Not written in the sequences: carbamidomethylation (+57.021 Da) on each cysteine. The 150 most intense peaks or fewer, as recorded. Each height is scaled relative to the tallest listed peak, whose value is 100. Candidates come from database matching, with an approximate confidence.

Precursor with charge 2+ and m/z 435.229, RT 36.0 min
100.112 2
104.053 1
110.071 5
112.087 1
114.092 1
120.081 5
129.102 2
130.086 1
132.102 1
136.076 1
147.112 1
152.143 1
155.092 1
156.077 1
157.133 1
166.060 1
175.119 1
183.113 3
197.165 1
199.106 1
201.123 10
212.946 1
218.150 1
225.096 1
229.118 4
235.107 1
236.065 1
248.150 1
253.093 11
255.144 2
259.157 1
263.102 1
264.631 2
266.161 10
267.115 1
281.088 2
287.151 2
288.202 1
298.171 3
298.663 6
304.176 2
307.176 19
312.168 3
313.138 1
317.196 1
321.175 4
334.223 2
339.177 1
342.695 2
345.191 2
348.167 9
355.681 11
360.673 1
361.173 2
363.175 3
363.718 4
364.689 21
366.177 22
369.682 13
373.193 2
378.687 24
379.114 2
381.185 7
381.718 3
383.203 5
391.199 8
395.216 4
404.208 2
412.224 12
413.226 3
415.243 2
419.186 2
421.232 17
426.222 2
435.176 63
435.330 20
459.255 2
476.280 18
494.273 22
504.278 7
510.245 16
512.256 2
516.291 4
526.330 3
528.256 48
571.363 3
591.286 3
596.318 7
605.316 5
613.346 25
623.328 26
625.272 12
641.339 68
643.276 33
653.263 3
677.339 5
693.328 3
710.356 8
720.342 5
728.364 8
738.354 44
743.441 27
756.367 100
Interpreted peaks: 147.112 (y1), 218.150 (y2), 528.256 (y4), 264.631 (y4²⁺), 641.339 (y5), 321.175 (y5²⁺), 756.367 (y6), 378.687 (y6²⁺), 229.118 (b2), 129.102 (y1-H2O), 130.086 (y1-NH3), 510.245 (y4-H2O), 738.354 (y6-H2O), 369.682 (y6-H2O²⁺), 201.123 (a2), 426.222 (prec-H2O²⁺), 104.053 (M immonium), 136.076 (Y immonium)
Best hit: LDLM[Oxidation]YAK
Assignment confidence: 45%
Precursor neutral mass: 868.443 Da

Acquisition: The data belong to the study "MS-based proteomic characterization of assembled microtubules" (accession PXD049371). Sample from Bos taurus. Conditions of this sample: material: purified brain tubulin; treatment: none (purified tubulin). Proteins were proteolysed with trypsin. Note that the instrument was Q Exactive HF.